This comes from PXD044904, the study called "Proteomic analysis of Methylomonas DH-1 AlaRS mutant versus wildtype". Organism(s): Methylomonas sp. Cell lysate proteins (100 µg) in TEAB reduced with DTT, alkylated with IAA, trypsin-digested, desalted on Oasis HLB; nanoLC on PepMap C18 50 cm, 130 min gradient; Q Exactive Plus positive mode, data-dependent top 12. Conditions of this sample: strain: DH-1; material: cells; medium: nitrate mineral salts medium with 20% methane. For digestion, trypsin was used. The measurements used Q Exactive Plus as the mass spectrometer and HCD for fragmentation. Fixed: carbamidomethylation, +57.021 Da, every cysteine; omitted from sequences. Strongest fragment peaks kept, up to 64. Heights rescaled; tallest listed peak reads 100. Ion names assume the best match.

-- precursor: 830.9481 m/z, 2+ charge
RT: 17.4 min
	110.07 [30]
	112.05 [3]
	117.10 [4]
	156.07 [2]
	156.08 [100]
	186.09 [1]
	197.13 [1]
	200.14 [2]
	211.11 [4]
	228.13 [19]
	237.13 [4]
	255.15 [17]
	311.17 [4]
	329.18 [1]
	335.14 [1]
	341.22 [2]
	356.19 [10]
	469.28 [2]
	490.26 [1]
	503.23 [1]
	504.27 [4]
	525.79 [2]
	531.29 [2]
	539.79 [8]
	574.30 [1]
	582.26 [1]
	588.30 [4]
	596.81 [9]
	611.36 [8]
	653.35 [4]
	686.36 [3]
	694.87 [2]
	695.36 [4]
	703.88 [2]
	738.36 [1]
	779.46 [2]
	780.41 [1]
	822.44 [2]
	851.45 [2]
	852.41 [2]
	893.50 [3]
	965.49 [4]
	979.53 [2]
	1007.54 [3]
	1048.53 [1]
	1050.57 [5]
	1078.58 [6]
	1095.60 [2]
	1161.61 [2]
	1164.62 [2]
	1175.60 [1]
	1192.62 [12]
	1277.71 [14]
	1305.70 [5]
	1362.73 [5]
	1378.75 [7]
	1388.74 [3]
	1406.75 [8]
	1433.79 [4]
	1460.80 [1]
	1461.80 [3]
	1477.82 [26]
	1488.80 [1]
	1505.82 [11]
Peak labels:
* 156.08 = y1+
* 255.15 = y2+
* 356.19 = y3+
* 469.28 = y4+
* 228.13 = b2+
* 341.22 = b3+
* 611.36 = b5+
* 893.50 = b8+
* 1007.54 = b9+
* 504.27 = b9++
* 1078.58 = b10+
* 539.79 = b10++
* 1192.62 = b11+
* 596.81 = b11++
* 1305.70 = b12+
* 653.35 = b12++
* 1406.75 = b13+
* 703.88 = b13++
* 1505.82 = b14+
* 237.13 = y2-H2O+
* 211.11 = b2-NH3+
* 1175.60 = b11-NH3+
* 588.30 = b11-NH3++
* 1388.74 = b13-H2O+
* 694.87 = b13-H2O++
* 695.36 = b13-NH3++
* 1488.80 = b14-NH3+
* 200.14 = a2+
* 1164.62 = a11+
* 1277.71 = a12+
* 1378.75 = a13+
* 1477.82 = a14+
* 822.44 = precursor-NH3++
* 186.09 = int AN
* 311.17 = int NIT-H2O
* 329.18 = int NIT
* 582.26 = int PANNAN
* 110.07 = imm(H)
Putative peptide: VQINRPANNANITVH 99%
PTMs: none; Bonds covered: 10 of 14; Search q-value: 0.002; Order taken from the database: V1-Q2, N4-R5, P6-N8